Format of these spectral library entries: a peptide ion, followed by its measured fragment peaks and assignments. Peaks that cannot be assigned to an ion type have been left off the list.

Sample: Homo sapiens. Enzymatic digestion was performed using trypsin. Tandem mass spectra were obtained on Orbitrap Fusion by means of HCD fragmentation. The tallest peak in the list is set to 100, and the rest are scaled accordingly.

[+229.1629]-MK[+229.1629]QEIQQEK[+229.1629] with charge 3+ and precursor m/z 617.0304
```
[230.17, 100%] <whole tag>
[359.73, 6%] <b(2)^2+>
[361.21, 9%] <b(1)>
[376.27, 41%] <y(1)>
[423.77, 13%] <b(3)^2+>
[488.29, 68%] <b(4)^2+>
[505.32, 19%] <y(2)>
[544.83, 20%] <b(5)^2+>
[608.86, 18%] <b(6)^2+>
[611.02, 6%] <parent-18^3+>
[611.35, 16%] <parent-17^3+>
[633.37, 20%] <y(3)>
[672.88, 6%] <b(7)^2+>
[737.40, 9%] <b(8)^2+>
[744.41, 15%] <y(4)-17>
[744.93, 7%] <y(8)^2+>
[745.43, 7%] <y(8)^2+ isotope>
[761.44, 24%] <y(4)>
[874.51, 9%] <y(5)>
[947.56, 6%] <a(4)>
[975.56, 12%] <b(4)>
[1003.55, 6%] <y(6)>
[1131.60, 6%] <y(7)>
```
Confidence in the match: very high, 99%

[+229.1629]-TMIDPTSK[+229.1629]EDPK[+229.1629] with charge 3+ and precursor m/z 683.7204
```
[230.17, 69%] <whole tag>
[303.22, 6%] <a(1)>
[331.22, 15%] <b(1)>
[376.27, 16%] <y(1)>
[434.27, 4%] <a(2)>
[462.26, 15%] <b(2)>
[473.33, 100%] <y(2)>
[547.35, 3%] <a(3)>
[575.34, 8%] <b(3)>
[581.34, 4%] <y(6)^2+>
[588.35, 3%] <y(3)>
[671.39, 3%] <y(8)-18^2+>
[680.40, 38%] <y(8)^2+>
[689.37, 5%] <int(SK[+229.1629]ED)>
[690.37, 59%] <b(4)>
[717.40, 4%] <y(4)>
[731.40, 4%] <b(9)^2+>
[737.91, 3%] <y(9)^2+>
[772.44, 4%] <int(PTSK[+229.1629]E)>
[788.92, 25%] <b(10)^2+>
[887.47, 30%] <int(PTSK[+229.1629]ED)>
```
Confidence in the match: very high, 99%

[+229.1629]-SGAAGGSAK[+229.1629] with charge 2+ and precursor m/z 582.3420
```
[230.17, 100%] <whole tag>
[289.21, 6%] <a(1)>
[317.20, 22%] <b(1)>
[374.22, 13%] <b(2)>
[376.28, 24%] <y(1)>
[417.26, 17%] <a(3)>
[445.26, 22%] <b(3)>
[447.31, 9%] <y(2)>
[488.30, 7%] <a(4)>
[516.29, 19%] <b(4)>
[534.34, 6%] <y(3)>
[573.33, 20%] <parent-18^2+>
[591.37, 11%] <y(4)>
[630.34, 10%] <b(6)>
[648.39, 22%] <y(5)>
[689.38, 9%] <a(7)>
[717.37, 9%] <b(7)>
[719.42, 20%] <y(6)>
[788.41, 8%] <b(8)>
[847.48, 13%] <y(8)>
```
Confidence in the match: very high, 99%

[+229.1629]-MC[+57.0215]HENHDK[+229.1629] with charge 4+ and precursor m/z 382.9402
```
[133.04, 8%] <imm(C(cam))>
[230.17, 100%] <whole tag>
[314.69, 8%] <y(3)^2+>
[329.65, 7%] <b(3)^2+>
[333.22, 6%] <a(1)>
[361.22, 5%] <b(1)>
[376.28, 59%] <y(1)>
[394.18, 12%] <b(4)^2+>
[491.31, 18%] <y(2)>
[521.24, 13%] <b(2)>
```
Confidence in the match: very high, 99%

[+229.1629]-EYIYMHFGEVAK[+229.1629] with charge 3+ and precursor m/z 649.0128
```
[120.08, 22%] <imm(F)>
[136.08, 40%] <imm(Y)>
[187.07, 3%] <int(GE)>
[205.10, 5%] <int(FG)>
[230.17, 49%] <whole tag>
[241.11, 3%] <int(MH-28)>
[257.14, 9%] <int(HF-28)>
[269.11, 6%] <int(MH)>
[285.13, 8%] <int(HF)>
[331.22, 3%] <a(1)>
[334.14, 6%] <int(FGE)>
[359.21, 17%] <b(1)>
[376.27, 38%] <y(1)>
[447.31, 40%] <y(2)>
[494.28, 7%] <a(2)>
[508.79, 3%] <y(7)^2+>
[522.27, 36%] <b(2)>
[533.76, 7%] <b(6)^2+>
[546.38, 23%] <y(3)>
[635.36, 68%] <b(3)>
[635.81, 2%] <b(8)^2+>
[657.41, 2%] <y(4)-18>
[675.42, 9%] <y(4)>
[700.32, 3%] <b(9)^2+>
[732.44, 50%] <y(5)>
[770.43, 12%] <a(4)>
[798.42, 100%] <b(4)>
[879.51, 34%] <y(6)>
[929.46, 65%] <b(5)>
[1016.57, 4%] <y(7)>
```
Confidence in the match: very high, 99%